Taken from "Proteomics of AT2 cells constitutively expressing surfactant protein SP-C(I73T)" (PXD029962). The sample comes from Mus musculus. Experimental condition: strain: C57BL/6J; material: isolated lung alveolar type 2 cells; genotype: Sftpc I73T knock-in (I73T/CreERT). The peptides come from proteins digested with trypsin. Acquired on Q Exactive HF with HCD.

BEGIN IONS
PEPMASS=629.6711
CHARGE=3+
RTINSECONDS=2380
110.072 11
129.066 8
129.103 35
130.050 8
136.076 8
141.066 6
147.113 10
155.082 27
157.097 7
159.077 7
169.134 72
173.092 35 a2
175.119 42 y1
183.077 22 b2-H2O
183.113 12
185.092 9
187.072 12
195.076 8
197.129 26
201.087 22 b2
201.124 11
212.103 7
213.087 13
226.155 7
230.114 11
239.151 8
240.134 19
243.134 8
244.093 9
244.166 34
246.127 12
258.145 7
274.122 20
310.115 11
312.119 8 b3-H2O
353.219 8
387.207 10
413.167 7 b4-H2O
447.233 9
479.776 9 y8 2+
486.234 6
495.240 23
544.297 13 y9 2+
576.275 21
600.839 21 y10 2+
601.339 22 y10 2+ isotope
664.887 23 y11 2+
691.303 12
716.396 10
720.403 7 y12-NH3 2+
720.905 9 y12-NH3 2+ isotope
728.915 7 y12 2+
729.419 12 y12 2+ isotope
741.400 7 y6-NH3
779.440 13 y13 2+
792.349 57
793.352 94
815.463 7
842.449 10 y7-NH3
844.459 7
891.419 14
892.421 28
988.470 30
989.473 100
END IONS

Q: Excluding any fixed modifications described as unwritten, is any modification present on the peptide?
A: Nope.

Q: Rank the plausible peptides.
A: EAETQKLEVTNAELRR
Estimated probability: 0.99
Apparently also in the isolation window: VGIPVTDENGTR/2 at m/z 629.33, with b2 = 157.097, y4 = 447.233, y5 = 576.275, y6 = 691.303, y7 = 792.349, y8 = 891.419, y9 = 988.470